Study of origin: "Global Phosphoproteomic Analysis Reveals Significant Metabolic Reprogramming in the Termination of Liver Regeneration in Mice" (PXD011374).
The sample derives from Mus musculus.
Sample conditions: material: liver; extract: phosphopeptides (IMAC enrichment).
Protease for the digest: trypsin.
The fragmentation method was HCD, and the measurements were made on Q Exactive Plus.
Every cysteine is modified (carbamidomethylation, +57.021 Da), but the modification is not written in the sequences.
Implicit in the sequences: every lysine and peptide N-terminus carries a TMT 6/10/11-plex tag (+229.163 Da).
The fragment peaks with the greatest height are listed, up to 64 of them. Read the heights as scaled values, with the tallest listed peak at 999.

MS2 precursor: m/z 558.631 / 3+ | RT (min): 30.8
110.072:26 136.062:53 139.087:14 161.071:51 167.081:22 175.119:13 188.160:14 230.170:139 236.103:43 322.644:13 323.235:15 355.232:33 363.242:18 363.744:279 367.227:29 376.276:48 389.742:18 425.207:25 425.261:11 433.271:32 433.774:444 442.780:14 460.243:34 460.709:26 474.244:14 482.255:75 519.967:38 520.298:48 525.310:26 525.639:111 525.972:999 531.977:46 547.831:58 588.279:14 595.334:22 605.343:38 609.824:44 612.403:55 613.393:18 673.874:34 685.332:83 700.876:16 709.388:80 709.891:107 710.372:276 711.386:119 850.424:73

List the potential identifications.
HDLDAS(ph)PPRK
Estimated probability: 99%

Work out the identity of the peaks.
376.276: y1 +K; 363.744: y4 2+ +PPR; 367.227: b1 +H; 482.255: b2 +D; 595.334: b3 +L; 710.372: b4 +D; 612.403: y3-NH3; 355.232: y4-NH3 2+; 433.774: y6-H3PO4 2+; 547.831: y8-H3PO4 2+; 605.343: y9-H3PO4 2+; 850.424: b6-H3PO4; 474.244: b7-H3PO4 2+; 525.972: p-H3PO4 3+; 110.072: immonium H; 230.170: whole tag

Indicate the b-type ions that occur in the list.
b1, b2, b3 and b4.

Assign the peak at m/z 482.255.
The peak at m/z 482.255 belongs to b2, i.e. the first 2 residues (HD), charge 1+.

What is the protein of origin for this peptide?
BUD13 homolog (Bud13, Q8R149), residues 233 to 242.